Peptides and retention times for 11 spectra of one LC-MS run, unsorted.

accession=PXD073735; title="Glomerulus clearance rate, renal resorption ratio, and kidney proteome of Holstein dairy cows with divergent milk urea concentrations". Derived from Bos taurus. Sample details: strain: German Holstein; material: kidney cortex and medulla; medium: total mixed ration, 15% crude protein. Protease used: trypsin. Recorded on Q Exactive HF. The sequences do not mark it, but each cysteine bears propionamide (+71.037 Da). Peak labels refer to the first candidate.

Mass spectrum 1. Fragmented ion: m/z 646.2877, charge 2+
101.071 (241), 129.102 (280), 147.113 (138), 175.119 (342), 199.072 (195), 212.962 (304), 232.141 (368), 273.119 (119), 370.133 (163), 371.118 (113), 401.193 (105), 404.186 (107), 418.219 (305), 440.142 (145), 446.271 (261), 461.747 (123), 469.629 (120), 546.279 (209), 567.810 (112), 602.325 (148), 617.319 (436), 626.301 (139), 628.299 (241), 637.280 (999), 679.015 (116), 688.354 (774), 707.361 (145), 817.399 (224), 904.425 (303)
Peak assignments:
175.119,y(1)
232.141,y(2)
418.219,y(3)
546.279,y(4)
617.319,y(5)
688.354,y(6)
817.399,y(7)
904.425,y(8)
273.119,b(3)
401.193,y(3)-NH3
370.133,b(4)-H2O
371.118,b(4)-NH3
101.071,a(1)
637.280,prec-H2O++
Possible peptides:
#1 QGSDSEAAQWGR, 0.99
Elution time: 28.1 minutes

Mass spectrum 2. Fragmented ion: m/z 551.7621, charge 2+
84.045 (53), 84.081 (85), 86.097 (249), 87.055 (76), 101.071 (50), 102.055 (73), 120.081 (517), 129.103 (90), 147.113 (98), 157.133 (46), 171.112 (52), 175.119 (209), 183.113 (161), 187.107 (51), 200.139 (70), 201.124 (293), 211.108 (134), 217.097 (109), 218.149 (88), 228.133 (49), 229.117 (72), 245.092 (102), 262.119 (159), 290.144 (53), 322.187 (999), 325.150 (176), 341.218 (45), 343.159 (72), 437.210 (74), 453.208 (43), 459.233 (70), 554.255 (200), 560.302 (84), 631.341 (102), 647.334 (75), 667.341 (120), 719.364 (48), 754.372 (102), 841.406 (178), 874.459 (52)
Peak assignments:
175.119,y(1)
290.144,y(2)
453.208,y(3)
554.255,y(4)
667.341,y(5)
754.372,y(6)
841.406,y(7)
262.119,b(2)
245.092,b(2)-NH3
86.097,immonium L/I
87.055,immonium N
120.081,immonium F
Possible peptides:
#1 FNSSITYDR, 0.99
Elution time: 36.5 minutes

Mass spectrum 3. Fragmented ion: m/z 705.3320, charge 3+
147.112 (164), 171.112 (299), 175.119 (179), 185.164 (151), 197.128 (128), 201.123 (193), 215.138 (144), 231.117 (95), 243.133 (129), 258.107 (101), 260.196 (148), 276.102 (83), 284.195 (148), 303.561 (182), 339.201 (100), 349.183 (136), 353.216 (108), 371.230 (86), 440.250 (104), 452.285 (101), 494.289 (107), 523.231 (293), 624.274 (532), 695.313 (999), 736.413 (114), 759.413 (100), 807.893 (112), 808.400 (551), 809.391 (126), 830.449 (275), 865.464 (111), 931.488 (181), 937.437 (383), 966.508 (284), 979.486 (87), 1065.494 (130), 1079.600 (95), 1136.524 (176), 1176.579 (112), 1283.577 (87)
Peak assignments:
175.119,y(1)
349.183,y(3)
523.231,y(4)
624.274,y(5)
695.313,y(6)
808.400,y(7)
937.437,y(8)
1065.494,y(9)
1136.524,y(10)
171.112,b(2)
284.195,b(3)
371.230,b(4)
353.216,b(4)-H2O
452.285,b(5)-H2O
201.123,internal LS
215.138,internal EI-CO
231.117,internal VM
243.133,internal EI
258.107,internal QE
276.102,internal TC
Possible peptides:
#1 GILSVMDDFAQEIATCSSR, 0.99
Elution time: 90.0 minutes

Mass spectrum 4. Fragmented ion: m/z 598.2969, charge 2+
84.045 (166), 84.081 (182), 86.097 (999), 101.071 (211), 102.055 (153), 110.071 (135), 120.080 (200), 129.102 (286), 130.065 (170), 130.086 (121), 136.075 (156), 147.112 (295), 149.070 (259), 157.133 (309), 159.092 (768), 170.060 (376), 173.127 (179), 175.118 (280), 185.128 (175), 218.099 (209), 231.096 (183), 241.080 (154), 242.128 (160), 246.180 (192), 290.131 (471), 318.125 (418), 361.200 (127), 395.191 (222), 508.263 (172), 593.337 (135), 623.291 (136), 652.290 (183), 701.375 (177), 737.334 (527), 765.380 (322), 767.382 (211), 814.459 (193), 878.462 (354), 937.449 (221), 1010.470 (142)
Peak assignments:
147.112,y(1)
395.191,y(3)
652.290,y(5)
765.380,y(6)
878.462,y(7)
318.125,b(2)
129.102,y(1)-H2O
130.086,y(1)-NH3
701.375,y(6)-CH4SO
814.459,y(7)-CH4SO
290.131,a(2)
84.045,immonium E-H2O
84.081,immonium K-NH3
86.097,immonium L/I
101.071,immonium Q
102.055,immonium E
159.092,immonium W
Possible peptides:
#1 WMIIQEM(+15.99)TK, 0.99
Elution time: 61.6 minutes

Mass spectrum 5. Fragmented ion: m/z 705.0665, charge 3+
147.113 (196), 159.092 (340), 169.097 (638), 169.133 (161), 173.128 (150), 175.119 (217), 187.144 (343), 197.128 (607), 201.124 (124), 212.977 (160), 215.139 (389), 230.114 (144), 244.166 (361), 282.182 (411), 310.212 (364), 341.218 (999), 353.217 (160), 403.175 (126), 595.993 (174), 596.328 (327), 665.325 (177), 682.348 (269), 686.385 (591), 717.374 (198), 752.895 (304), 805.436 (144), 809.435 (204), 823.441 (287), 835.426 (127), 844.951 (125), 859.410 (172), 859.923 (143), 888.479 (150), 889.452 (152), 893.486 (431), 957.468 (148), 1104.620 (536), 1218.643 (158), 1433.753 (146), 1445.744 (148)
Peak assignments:
147.113,y(1)
244.166,y(2)
341.218,y(3)
686.385,y(6)
823.441,y(7)
1104.620,y(10)
1218.643,y(11)
1433.753,y(13)
717.374,y(13)++
752.895,y(14)++
809.435,y(15)++
844.951,y(16)++
893.486,y(17)++
595.993,y(17)+++
215.139,b(2)
805.436,y(7)-H2O
197.128,b(2)-H2O
310.212,b(3)-H2O
187.144,a(2)
169.097,internal PA
282.182,internal IPA
353.217,internal PALA
596.328,y(17)+++ M+1
Possible peptides:
#1 ITIPALASQNPAIHPFTPPK, 0.99
Elution time: 86.0 minutes

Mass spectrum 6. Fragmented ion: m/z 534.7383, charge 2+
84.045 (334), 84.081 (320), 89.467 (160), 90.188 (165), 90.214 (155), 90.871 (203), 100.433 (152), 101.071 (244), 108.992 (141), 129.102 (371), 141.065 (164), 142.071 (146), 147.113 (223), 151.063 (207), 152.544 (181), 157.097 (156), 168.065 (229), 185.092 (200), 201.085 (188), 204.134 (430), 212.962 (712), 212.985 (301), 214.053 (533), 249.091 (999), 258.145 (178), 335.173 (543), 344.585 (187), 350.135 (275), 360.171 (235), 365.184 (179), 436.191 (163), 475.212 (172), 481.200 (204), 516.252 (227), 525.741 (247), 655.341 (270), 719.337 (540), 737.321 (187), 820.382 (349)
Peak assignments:
147.113,y(1)
365.184,y(3)
719.337,y(6)
360.171,y(6)++
820.382,y(7)
249.091,b(2)
350.135,b(3)
129.102,y(1)-H2O
655.341,y(6)-CH4SO
475.212,y(8)-H2O++
185.092,b(2)-CH4SO
525.741,prec-H2O++
84.045,immonium E-H2O
84.081,immonium K-NH3
101.071,immonium Q
Possible peptides:
#1 TM(+15.99)TPEQM(+15.99)AK, 0.98
Elution time: 10.2 minutes

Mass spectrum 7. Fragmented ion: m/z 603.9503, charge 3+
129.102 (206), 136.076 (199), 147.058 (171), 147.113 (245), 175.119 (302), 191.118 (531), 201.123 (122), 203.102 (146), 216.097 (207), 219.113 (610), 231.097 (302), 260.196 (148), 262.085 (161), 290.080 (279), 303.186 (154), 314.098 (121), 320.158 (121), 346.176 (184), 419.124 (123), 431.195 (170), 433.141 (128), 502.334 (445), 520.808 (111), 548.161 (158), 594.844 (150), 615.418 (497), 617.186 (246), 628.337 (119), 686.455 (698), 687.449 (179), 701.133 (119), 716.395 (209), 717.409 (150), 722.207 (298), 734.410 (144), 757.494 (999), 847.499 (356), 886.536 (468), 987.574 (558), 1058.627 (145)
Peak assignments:
147.113,y(1)
260.196,y(2)
303.186,y(5)++
734.410,y(6)
847.499,y(7)
290.080,b(2)
419.124,b(3)
548.161,b(4)
722.207,b(5)
129.102,y(1)-H2O
716.395,y(6)-H2O
262.085,a(2)
346.176,internal PTF
433.141,internal CEE
Possible peptides:
#1 DCEECIQLEPTFIK, 0.99
Further peaks fit a co-eluting peptide: FATEAAITILR (2+, m/z 603.35): y(1) 175.119, b(2) 219.113, b(3) 320.158, y(4) 502.334, y(5) 615.418, y(6) 686.455, y(7) 757.494, y(8) 886.536, y(10) 1058.627
Elution time: 73.3 minutes

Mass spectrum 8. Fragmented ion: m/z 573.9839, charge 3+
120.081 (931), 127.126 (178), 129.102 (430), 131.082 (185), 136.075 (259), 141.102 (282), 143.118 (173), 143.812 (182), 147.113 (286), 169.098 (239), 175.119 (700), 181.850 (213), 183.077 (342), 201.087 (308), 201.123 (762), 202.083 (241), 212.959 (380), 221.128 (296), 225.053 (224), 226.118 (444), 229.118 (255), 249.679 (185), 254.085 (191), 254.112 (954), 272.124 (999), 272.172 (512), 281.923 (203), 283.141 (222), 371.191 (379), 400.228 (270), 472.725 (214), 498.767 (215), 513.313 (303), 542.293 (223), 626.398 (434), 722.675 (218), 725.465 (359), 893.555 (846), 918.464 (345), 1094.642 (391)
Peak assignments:
175.119,y(1)
272.172,y(2)
400.228,y(3)
513.313,y(4)
626.398,y(5)
725.465,y(6)
893.555,y(8)
1094.642,y(10)
201.087,b(2)
272.124,b(3)
371.191,b(4)
183.077,b(2)-H2O
254.112,b(3)-H2O
141.102,internal PA-CO
169.098,internal PA
202.083,internal NS
226.118,internal QP
283.141,internal PAN
Possible peptides:
#1 (+42.01)-ASAVSPANSPAVLLQPR, 0.99
Elution time: 74.2 minutes

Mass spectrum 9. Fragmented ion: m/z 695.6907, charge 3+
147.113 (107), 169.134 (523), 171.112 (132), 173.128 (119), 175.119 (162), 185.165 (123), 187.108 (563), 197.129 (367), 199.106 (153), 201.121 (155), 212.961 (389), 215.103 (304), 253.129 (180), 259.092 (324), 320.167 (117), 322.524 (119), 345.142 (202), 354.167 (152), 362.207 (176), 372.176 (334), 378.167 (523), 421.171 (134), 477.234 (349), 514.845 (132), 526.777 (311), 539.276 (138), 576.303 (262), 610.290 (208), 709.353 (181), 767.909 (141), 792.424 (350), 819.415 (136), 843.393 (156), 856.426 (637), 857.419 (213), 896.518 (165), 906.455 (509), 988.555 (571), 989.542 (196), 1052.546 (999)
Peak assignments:
147.113,y(1)
362.207,y(3)
610.290,y(5)
709.353,y(6)
856.426,y(7)
1052.546,y(9)
526.777,y(9)++
215.103,b(2)
378.167,b(3)
477.234,b(4)
576.303,b(5)
792.424,y(7)-CH4SO
187.108,a(2)
169.134,internal PV-CO
197.129,internal PV
345.142,internal TDQ
Possible peptides:
#1 DVYVVTDQIPVFVTM(+15.99)SQK, 0.99
Elution time: 80.8 minutes

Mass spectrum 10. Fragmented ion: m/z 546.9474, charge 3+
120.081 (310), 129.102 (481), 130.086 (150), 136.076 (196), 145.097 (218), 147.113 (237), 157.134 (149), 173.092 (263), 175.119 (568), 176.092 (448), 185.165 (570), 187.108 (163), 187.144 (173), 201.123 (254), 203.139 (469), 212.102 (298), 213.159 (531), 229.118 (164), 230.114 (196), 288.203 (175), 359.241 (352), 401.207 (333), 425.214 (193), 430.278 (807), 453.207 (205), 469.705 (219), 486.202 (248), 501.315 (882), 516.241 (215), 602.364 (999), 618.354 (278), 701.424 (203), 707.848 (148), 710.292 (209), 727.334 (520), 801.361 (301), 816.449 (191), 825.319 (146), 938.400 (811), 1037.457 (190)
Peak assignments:
175.119,y(1)
288.203,y(2)
359.241,y(3)
430.278,y(4)
501.315,y(5)
602.364,y(6)
701.424,y(7)
816.449,y(8)
229.118,b(2)
453.207,b(4)
938.400,b(8)
469.705,b(8)++
1037.457,b(9)
201.123,a(2)
425.214,a(4)
145.097,internal TA-CO
173.092,internal TA
486.202,internal PCVD
Possible peptides:
#1 LDSHPCVDVTAAALR, 0.99
Elution time: 54.5 minutes

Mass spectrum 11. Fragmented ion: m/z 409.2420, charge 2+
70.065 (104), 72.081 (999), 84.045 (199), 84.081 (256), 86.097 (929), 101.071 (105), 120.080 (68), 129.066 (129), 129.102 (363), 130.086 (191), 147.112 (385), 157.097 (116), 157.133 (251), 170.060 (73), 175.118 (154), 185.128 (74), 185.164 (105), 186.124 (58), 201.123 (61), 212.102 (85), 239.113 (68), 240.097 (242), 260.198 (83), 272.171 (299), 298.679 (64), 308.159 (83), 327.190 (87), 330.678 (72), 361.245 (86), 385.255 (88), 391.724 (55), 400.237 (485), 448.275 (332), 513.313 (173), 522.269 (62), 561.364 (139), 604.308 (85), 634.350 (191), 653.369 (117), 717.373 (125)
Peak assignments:
147.112,y(1)
260.198,y(2)
361.245,y(3)
448.275,y(4)
561.364,y(5)
129.102,y(1)-H2O
130.086,y(1)-NH3
239.113,b(2)-H2O
240.097,b(2)-NH3
653.369,b(6)-H2O
101.071,a(1)
400.237,prec-H2O++
201.123,internal IS
84.045,immonium Q-NH3
84.081,immonium K-NH3
86.097,immonium L/I
Possible peptides:
#1 QQISTLK, 0.99
Elution time: 22.8 minutes